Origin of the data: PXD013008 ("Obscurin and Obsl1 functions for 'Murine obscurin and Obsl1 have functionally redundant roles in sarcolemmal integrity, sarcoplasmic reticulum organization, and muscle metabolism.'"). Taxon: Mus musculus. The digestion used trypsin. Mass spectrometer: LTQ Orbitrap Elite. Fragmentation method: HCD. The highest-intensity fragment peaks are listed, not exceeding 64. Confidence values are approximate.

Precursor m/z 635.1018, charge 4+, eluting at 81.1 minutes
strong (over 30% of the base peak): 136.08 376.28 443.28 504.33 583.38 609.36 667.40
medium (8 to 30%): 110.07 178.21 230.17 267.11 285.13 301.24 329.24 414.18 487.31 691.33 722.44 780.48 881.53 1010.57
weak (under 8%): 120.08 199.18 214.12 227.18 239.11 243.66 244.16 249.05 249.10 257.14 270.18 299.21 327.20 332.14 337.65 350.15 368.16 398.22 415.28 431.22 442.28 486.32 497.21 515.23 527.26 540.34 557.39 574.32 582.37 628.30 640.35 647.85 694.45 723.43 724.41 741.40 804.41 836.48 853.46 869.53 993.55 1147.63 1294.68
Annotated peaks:
| m/z | ion |
|---|---|
| 376.28 | y1+ +K[+229.1629] |
| 504.33 | y2+ +Q |
| 667.40 | y3+ +Y |
| 780.48 | y4+ +L |
| 881.53 | y5+ +T |
| 1010.57 | y6+ +E |
| 1147.63 | y7+ +H |
| 574.32 | y7++ |
| 647.85 | y8++ +F |
| 329.24 | b1+ +[+229.1629]-V |
| 443.28 | b2+ +N |
| 540.34 | b3+ +P |
| 691.33 | b4+ +C[+47.9847] |
| 804.41 | b5+ +I |
| 486.32 | y2-H2O+ |
| 487.31 | y2-NH3+ |
| 244.16 | y2-NH3++ |
| 993.55 | y6-NH3+ |
| 301.24 | a1+ |
| 415.28 | a2+ |
| 199.18 | int. IL-CO |
| 214.12 | int. GGV |
| 227.18 | int. IL |
| 239.11 | int. HE-CO |
| 249.05 | int. PC[+47.9847] |
| 249.10 | int. HE-H2O |
| 257.14 | int. FH-CO |
| 267.11 | int. HE |
| 270.18 | int. GVI |
| 285.13 | int. FH |
| 327.20 | int. IGGV |
| 350.15 | int. HET-H2O |
| 368.16 | int. HET |
| 398.22 | int. LFH |
| 414.18 | int. FHE |
| 515.23 | int. FHET |
| 527.26 | int. LFHE |
| 110.07 | Imm-H |
| 120.08 | Imm-F |
| 136.08 | Imm-Y |
| 230.17 | tag ion |
Best candidate: [+229.1629]-VNPC[+47.9847]IGGVILFHETLYQK[+229.1629]
ID confidence: 90%
Modifications: a TMT 6/10/11-plex tag on the N-terminus, trioxidation on C4 and a TMT 6/10/11-plex tag on K18
Elemental formula: C110[13C]8H187N25[15N]2O32S
Calculated mass: 2536.3765 Da
Mass error: +0.6 ppm
Intensity explained: 71%
Bond coverage: 13 of 17
Measured neutral mass: 2536.378 Da